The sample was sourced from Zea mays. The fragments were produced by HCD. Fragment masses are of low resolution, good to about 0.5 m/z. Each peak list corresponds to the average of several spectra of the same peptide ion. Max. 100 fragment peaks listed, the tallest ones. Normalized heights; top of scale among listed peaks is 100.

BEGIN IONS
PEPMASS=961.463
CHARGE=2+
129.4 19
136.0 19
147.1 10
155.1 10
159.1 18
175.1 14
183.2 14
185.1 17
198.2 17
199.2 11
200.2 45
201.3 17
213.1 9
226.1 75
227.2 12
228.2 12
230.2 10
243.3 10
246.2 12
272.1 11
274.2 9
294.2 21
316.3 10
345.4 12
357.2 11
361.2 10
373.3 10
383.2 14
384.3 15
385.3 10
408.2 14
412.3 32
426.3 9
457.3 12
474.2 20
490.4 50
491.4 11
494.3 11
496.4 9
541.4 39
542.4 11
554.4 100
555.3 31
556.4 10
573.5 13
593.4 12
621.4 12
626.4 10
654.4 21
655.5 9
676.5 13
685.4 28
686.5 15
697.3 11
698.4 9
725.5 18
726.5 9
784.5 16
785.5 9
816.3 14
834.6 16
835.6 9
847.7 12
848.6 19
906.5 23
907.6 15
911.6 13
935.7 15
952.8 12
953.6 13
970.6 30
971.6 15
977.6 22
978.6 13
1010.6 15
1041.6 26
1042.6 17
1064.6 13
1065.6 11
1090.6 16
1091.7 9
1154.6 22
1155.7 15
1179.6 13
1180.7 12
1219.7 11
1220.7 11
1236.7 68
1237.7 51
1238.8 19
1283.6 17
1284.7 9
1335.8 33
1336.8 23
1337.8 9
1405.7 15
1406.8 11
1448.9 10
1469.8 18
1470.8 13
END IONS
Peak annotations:
y1 147.1
immonium W 159.1
a2 200.2
b2 228.2
y2 294.2
y3 457.3
y4 554.4
y4 M+1 555.3
b5-H2O 621.4
y5 685.4
y5 M+1 686.5
y6 784.5
y6 M+1 785.5
p-H2O^2+ 952.8
y8 970.6
y8 M+1 971.6
y9 1041.6
y9 M+1 1042.6
y10 1154.6
y10 M+1 1155.7
b11-H2O 1219.7
b11-NH3 1220.7
y11 1283.6
y11 M+1 1284.7
y12 1469.8
y12 M+1 1470.8
Best match: NIPQWELAGEVMPYM[+15.9949]K
Conf.: almost certain, 99%
Also possible: none in contention
PTMs: oxidation on M15
Elemental formula: C87H132N20O25S2
Monoisotopic mass: 1920.9114 Da
Intensity explained: 31%
Residues whose order the peaks leave open: N1-I2, P3-Q4, G9-E10